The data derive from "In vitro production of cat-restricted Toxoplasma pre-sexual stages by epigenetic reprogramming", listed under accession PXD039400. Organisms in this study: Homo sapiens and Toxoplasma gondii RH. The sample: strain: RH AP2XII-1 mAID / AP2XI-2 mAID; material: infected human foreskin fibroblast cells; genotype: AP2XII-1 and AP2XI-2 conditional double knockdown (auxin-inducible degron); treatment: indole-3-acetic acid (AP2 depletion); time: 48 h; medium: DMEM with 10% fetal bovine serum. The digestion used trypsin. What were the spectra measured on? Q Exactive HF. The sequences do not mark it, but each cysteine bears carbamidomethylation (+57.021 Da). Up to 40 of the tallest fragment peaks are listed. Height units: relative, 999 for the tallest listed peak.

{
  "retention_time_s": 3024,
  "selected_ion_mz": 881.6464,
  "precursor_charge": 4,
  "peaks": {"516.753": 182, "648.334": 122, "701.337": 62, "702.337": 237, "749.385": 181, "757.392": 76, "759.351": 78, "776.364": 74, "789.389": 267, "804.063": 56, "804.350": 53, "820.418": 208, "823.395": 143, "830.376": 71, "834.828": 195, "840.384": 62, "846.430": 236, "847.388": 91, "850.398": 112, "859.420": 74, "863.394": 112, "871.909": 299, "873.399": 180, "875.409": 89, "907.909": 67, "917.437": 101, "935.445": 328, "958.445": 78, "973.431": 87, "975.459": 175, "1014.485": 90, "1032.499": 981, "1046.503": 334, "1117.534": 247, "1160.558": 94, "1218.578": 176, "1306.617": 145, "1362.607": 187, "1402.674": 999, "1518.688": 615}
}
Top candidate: SETPGGSGNASGNSGGPANPAHASSPSSAPDATSEGLSR
Match confidence: about even, 60%
Other possibilities: other (about even, 40%)
Peak identities:
648.334 → y(6)
749.385 → y(7)
820.418 → y(8)
935.445 → y(9)
1032.499 → y(10)
516.753 → y(10)++
917.437 → y(9)-H2O
1014.485 → y(10)-H2O